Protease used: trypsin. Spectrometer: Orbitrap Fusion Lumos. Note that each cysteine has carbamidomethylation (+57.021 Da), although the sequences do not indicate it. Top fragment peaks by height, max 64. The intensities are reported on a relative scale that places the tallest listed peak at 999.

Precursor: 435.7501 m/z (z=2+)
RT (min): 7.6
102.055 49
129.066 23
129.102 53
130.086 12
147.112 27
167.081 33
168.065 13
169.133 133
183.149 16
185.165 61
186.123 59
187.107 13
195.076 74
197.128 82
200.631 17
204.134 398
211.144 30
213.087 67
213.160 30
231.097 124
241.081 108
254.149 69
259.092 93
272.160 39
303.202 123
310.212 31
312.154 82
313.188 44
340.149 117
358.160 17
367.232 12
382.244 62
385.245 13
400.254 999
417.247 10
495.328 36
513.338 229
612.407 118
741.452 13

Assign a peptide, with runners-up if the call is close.
EEVLPVGK (99%)

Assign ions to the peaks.
y4 (400.254), y2 (204.134), y5 (513.338), int. PV-CO (169.133), a2 (231.097), y3 (303.202), y6 (612.407), b3-H2O (340.149), b2-H2O (241.081), b2 (259.092), int. PV (197.128), int. PVG (254.149), y4-H2O (382.244), int. VL-CO (185.165), y2-H2O (186.123), y1-H2O (129.102), a1 (102.055), int. VLP (310.212), int. LP (211.144), int. VL (213.160), y1 (147.112), y4^2 (200.631), b3 (358.160), int. LP-CO (183.149), y2-NH3 (187.107), y7 (741.452), y1-NH3 (130.086), int. LPVG (367.232)

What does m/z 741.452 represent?
The m/z 741.452 peak is y7, meaning the last 7 residues (EVLPVGK), charge 1+.

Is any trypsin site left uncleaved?
None were missed.

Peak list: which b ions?
b2 and b3.